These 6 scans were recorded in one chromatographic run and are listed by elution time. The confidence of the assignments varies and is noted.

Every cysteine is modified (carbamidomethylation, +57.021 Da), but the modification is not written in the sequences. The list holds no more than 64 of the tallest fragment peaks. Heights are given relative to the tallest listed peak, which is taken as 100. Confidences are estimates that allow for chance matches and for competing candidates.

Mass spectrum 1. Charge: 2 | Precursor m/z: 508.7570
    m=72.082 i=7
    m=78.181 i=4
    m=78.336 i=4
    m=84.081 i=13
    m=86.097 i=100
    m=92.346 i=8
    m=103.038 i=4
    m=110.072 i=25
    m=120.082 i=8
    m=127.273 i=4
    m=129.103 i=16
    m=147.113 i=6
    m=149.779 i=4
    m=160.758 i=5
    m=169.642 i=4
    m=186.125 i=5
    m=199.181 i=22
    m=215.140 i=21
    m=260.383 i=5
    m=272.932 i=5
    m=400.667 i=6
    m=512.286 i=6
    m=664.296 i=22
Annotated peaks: nothing assigned
First choice: unidentified

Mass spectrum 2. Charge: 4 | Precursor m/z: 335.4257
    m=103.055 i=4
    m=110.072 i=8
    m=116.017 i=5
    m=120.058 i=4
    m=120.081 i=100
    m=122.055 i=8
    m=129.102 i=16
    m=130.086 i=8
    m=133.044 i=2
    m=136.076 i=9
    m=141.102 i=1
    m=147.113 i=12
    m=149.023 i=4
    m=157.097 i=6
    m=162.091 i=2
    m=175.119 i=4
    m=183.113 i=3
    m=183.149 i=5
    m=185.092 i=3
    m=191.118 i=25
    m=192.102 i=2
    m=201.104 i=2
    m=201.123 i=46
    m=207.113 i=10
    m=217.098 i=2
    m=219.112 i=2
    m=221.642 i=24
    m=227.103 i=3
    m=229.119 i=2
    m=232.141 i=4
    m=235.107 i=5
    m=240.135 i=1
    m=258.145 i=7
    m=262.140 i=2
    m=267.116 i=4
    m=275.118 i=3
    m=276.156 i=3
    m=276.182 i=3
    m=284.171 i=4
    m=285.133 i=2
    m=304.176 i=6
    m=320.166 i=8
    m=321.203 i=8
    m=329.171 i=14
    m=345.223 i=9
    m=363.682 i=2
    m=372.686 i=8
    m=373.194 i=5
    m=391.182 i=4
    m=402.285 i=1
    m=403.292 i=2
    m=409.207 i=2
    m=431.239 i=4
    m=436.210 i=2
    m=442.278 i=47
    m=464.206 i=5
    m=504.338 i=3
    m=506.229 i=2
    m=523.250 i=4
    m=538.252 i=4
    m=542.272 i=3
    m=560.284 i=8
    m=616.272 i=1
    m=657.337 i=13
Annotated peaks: nothing assigned
First choice: unidentified

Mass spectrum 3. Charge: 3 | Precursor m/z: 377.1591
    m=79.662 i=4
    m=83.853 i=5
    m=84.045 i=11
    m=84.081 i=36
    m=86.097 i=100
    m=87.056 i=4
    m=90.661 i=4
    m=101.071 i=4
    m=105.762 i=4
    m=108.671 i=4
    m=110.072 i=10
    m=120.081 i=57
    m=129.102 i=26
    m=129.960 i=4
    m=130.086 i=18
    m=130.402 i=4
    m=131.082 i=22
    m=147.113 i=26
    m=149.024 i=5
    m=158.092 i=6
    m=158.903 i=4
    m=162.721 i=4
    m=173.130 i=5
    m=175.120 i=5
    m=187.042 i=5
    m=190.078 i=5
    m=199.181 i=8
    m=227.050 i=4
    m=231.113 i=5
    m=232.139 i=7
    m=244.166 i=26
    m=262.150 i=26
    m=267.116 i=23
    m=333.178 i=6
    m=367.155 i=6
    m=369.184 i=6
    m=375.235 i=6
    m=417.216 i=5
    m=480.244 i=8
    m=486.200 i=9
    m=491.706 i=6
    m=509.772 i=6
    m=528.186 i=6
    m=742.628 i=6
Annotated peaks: nothing assigned
First choice: none found

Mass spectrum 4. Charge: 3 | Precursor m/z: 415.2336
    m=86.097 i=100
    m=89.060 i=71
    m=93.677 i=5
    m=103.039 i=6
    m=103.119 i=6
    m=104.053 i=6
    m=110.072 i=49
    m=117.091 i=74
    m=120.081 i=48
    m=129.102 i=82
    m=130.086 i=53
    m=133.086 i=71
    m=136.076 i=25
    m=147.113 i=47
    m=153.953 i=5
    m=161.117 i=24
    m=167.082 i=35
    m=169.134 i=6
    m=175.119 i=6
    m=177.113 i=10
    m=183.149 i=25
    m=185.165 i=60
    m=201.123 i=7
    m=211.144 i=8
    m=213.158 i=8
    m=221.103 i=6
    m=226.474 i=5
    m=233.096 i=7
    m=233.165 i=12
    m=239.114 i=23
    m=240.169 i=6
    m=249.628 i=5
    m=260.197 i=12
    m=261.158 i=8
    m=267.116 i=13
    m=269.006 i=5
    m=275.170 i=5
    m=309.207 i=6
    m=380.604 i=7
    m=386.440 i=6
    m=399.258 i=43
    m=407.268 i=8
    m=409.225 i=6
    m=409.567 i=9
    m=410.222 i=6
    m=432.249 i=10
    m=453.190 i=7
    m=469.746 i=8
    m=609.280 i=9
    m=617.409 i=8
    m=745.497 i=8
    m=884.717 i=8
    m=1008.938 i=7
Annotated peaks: imm L/I = 86.097 | imm M = 104.053 | imm H = 110.072 | imm F = 120.081 | y1-H2O = 129.102 | y1-NH3 = 130.086 | y1 = 147.113 | a2 = 233.096 | y2 = 260.197 | y5++ = 309.207 | y3 = 407.268 | precursor-H2O+++ = 409.225 | b5-H2O = 609.280 | y5 = 617.409 | y6 = 745.497
First choice: EMTHKPLFLK, probability 0.85
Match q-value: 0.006 | Order taken from the database: E1-H4, P6-L7

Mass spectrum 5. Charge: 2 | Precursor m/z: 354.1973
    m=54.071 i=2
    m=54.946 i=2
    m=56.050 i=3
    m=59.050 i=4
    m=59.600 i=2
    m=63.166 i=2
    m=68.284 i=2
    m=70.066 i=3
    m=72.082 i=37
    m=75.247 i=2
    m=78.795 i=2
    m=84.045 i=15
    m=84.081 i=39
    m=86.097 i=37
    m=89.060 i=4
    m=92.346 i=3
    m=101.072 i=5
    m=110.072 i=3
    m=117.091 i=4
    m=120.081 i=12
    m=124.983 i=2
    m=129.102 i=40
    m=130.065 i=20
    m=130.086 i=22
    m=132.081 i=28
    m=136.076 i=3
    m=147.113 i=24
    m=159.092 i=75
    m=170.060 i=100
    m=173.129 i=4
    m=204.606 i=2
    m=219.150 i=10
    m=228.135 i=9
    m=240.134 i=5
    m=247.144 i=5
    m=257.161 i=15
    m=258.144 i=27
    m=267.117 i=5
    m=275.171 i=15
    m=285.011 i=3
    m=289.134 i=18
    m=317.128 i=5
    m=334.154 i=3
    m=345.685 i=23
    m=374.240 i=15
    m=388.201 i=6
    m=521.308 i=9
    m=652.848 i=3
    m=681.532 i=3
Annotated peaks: nothing assigned
First choice: unassigned

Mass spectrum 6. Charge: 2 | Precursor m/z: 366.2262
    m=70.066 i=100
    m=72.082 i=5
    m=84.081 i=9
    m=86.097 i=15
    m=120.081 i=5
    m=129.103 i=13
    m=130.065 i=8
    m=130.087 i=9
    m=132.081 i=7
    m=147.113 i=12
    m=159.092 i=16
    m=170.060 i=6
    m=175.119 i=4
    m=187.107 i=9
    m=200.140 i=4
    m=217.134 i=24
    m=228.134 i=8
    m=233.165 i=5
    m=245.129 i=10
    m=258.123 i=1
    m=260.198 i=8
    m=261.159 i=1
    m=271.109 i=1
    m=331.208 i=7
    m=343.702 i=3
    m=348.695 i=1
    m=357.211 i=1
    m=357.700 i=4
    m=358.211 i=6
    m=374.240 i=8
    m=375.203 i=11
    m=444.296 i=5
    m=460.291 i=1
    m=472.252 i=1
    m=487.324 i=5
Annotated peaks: imm P = 70.066 | imm V = 72.082 | imm K-NH3 = 84.081 | imm L/I = 86.097 | imm F = 120.081 | y1-H2O = 129.103 | y1-NH3 = 130.087 | y1 = 147.113 | a3 = 200.140 | internal FP-CO = 217.134 | b3 = 228.134 | internal FP = 245.129 | y2 = 260.198 | internal FPL = 358.211 | b4 = 375.203 | b5 = 472.252
First choice: AVGFPLK, probability 0.30

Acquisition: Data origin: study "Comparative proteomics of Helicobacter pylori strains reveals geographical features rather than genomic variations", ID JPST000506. Proteolysis: trypsin.